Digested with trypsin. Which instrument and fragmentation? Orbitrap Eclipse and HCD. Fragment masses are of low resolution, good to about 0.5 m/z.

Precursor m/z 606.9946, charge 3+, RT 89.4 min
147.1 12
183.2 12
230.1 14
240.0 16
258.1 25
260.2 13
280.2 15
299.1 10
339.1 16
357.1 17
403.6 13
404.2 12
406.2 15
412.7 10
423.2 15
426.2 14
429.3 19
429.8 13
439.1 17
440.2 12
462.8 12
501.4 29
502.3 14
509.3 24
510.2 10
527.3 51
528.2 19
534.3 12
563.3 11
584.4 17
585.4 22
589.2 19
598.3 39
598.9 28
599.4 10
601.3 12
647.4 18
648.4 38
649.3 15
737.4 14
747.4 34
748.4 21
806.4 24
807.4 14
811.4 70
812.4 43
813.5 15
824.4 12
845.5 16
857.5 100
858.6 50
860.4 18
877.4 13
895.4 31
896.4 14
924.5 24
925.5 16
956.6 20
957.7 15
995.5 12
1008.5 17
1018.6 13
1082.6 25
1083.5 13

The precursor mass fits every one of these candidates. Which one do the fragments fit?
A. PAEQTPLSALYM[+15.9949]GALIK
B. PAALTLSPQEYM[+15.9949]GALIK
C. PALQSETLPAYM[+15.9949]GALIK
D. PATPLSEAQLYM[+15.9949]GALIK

A: PAEQTPLSALYM[+15.9949]GALIK. Matching b and y ions: 17 for A, 9 for B, 7 for C and 11 for D.

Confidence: firm, 99%
Peak identities:
| m/z | ion |
|---|---|
| 147.1 | y1 |
| 260.2 | y2 |
| 406.2 | y7 2+ |
| 412.7 | b8 2+ |
| 426.2 | b4 |
| 462.8 | y8 2+ |
| 501.4 | y5 |
| 509.3 | b5-H2O |
| 527.3 | b5 |
| 528.2 | b5 13C |
| 598.3 | y11 2+ |
| 648.4 | y6 |
| 649.3 | y6 13C |
| 737.4 | b7 |
| 806.4 | b8-H2O |
| 807.4 | b8-H2O 13C |
| 811.4 | y7 |
| 812.4 | y7 13C |
| 824.4 | b8 |
| 877.4 | b9-H2O |
| 895.4 | b9 |
| 896.4 | b9 13C |
| 924.5 | y8 |
| 925.5 | y8 13C |
| 995.5 | y9 |
| 1008.5 | b10 |
| 1082.6 | y10 |
| 1083.5 | y10 13C |